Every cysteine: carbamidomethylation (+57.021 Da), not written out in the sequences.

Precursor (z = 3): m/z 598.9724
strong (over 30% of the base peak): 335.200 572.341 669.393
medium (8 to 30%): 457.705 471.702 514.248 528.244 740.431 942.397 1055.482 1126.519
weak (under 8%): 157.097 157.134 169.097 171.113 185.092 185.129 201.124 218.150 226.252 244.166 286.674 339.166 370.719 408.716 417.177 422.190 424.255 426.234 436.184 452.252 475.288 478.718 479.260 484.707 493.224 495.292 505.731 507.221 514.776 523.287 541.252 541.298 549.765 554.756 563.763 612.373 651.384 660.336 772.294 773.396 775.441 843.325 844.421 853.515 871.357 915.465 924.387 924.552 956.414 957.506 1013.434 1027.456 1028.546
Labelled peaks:
218.150 y2+ +AK
475.288 y5+ +GSI
572.341 y6+ +P
286.674 y6++
669.393 y7+ +P
335.200 y7++
740.431 y8+ +A
370.719 y8++
853.515 y9+ +L
924.552 y10+ +A
185.092 b2+ +SP
772.294 b6+
871.357 b7+ +V
436.184 b7++
942.397 b8+ +A
471.702 b8++
1055.482 b9+ +L
528.244 b9++
1126.519 b10+ +A
563.763 b10++
201.124 y2-NH3+
651.384 y7-H2O+
417.177 b4-H3PO4+
844.421 b8-H3PO4+
924.387 b8-H2O+
957.506 b9-H3PO4+
479.260 b9-H3PO4++
1028.546 b10-H3PO4+
514.776 b10-H3PO4++
554.756 b10-H2O++
157.097 a2+
157.134 internal-AL-CO
169.097 internal-AP
171.113 internal-VA
185.129 internal-AL
339.166 internal-PPGS
426.234 internal-PGSIA
452.252 internal-PPGSI
523.287 internal-PPGSIA
Best match: SPS(ph)YKEVALAPPGSIAK - more likely than not, 80% / S(ph)PSYKEVALAPPGSIAK - less likely, 20%
The doubt is over which residue is modified.
Observed mass: 1793.895 Da

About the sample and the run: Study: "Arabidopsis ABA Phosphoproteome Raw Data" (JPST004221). The biological source of the sample is Arabidopsis thaliana. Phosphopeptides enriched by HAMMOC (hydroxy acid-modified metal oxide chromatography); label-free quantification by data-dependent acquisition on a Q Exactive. Sample details: strain: Col-0; genotype: wild type; material: shoot; treatment: abscisic acid (ABA); dose: 50 µM; time: 90 min; extract: phosphopeptide enrichment (HAMMOC). Proteolysis: trypsin. Fragmentation was carried out by HCD, with Q Exactive as the instrument.